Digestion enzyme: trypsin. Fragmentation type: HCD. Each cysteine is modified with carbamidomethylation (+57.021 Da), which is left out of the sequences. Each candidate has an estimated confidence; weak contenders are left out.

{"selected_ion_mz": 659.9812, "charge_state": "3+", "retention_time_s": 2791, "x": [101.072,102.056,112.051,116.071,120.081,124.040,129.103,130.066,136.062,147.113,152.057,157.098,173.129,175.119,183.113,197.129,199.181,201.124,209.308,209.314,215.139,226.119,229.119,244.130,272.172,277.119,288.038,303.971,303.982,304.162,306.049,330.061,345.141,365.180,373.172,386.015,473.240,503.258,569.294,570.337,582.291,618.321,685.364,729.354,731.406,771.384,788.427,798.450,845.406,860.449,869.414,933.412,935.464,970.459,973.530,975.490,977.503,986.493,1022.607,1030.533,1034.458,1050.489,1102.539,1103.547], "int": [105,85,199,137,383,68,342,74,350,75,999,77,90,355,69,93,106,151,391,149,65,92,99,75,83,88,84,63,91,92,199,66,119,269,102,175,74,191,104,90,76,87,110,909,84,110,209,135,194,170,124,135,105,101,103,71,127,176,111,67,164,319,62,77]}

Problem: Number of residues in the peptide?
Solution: Number of residues: 17.

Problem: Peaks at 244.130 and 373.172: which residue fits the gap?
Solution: A gap of 129.042 fits glutamate (E), residue mass 129.043.

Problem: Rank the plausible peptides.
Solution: {"DKEPVFEVTGM(ox)PENVDR": "99%"}

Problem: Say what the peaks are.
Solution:
175.119	y1
503.258	y4
729.354	y6
365.180	y6++
933.412	y8
1034.458	y9
244.130	b2
373.172	b3
569.294	b5
845.406	b7
1102.539	b10
869.414	y8-CH4SO
970.459	y9-CH4SO
226.119	b2-H2O
473.240	int(EPVF)
102.056	imm(E)
120.081	imm(F)
1103.547	b10 13C
Likely co-fragmented peptide: GVIDM(ox)GNSLIER, charge 2, m/z 660.34; its peaks: b2 157.098, y2 304.162, y6 731.406, y7 788.427, y8 935.464, y9 1050.489